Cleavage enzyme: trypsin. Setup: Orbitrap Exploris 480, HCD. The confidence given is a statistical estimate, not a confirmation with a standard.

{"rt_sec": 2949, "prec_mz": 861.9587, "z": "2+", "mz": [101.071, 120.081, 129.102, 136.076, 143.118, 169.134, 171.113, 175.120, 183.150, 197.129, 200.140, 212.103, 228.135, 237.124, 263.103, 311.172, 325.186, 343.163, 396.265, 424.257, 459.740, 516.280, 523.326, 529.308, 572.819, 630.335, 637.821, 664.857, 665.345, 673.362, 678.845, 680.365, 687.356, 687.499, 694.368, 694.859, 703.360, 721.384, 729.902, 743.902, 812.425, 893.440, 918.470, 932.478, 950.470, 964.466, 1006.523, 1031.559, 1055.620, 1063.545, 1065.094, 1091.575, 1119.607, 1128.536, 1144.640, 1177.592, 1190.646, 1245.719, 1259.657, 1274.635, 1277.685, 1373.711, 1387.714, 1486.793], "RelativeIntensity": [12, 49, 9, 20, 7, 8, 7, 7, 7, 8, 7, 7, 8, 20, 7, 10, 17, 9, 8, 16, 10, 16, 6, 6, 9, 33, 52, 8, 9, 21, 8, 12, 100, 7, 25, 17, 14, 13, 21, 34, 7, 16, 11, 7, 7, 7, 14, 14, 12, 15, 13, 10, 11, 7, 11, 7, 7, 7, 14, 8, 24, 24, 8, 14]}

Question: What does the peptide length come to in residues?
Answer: Residues: 15.

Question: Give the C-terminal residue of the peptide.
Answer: Alanine, A.

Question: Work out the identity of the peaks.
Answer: 237.124 (y2 +FA), 812.425 (y14++), 197.129 (b2 +VP), 311.172 (b3 +N), 424.257 (b4 +L), 523.326 (b5 +V), 918.470 (b8 +EEH), 459.740 (b8++), 1031.559 (b9 +L), 516.280 (b9++), 1144.640 (b10 +L), 572.819 (b10++), 1259.657 (b11 +D), 630.335 (b11++), 1373.711 (b12 +N), 687.356 (b12++), 1486.793 (b13 +L), 743.902 (b13++), 678.845 (b12-NH3++), 169.134 (a2), 200.140 (int. NL-CO), 212.103 (int. PN), 228.135 (int. NL), 325.186 (int. PNL), 343.163 (int. LDN), 120.081 (F immonium)

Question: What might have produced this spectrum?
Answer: VPNLVEEHLLDNLFA
How sure: 0.99

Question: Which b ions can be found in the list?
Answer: b2, b3, b4, b5, b8, b9, b10, b11, b12 and b13.

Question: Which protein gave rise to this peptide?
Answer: Urocanate hydratase (hutU, F0RD00, Cellulophaga lytica), residues 653 to 667.

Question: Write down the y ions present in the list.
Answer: y2 and y14.

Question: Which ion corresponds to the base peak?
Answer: The signal at m/z 687.356 is annotated b12++: the first 12 residues (VPNLVEEHLLDN), charge 2+.